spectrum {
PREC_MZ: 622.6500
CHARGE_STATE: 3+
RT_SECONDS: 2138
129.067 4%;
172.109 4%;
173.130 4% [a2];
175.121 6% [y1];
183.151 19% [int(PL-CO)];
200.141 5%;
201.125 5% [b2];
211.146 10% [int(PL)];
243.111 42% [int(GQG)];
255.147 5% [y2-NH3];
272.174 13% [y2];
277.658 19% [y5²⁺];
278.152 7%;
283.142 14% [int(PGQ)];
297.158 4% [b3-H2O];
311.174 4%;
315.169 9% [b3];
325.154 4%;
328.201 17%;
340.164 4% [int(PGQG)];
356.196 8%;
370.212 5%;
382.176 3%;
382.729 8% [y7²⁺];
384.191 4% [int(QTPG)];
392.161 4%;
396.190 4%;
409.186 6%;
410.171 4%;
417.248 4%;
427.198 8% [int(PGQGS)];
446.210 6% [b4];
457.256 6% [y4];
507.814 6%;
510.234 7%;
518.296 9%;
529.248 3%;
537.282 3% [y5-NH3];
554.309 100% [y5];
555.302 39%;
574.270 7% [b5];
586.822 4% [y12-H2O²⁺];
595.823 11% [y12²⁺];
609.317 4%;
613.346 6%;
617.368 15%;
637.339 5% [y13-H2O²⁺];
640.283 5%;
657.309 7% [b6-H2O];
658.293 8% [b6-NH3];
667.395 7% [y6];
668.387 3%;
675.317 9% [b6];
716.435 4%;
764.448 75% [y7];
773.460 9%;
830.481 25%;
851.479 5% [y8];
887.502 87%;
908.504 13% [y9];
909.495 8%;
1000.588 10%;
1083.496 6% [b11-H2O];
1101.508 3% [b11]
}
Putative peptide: LSNMQTPGQGSPLPGQPR via the M+1 peak
Certainty: medium
Also possible: LSNMQTPGQ[Deamidated]GSPLPGQPR (very low)
Source protein: CHD1 helical C-terminal domain containing protein 1 (CHCT1, Q86WR6) | Species: Homo sapiens | Precursor neutral mass: 1864.928 Da (M+1 peak)

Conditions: Sample source (organism): Homo sapiens. The protease here was trypsin. The fragments were produced by HCD.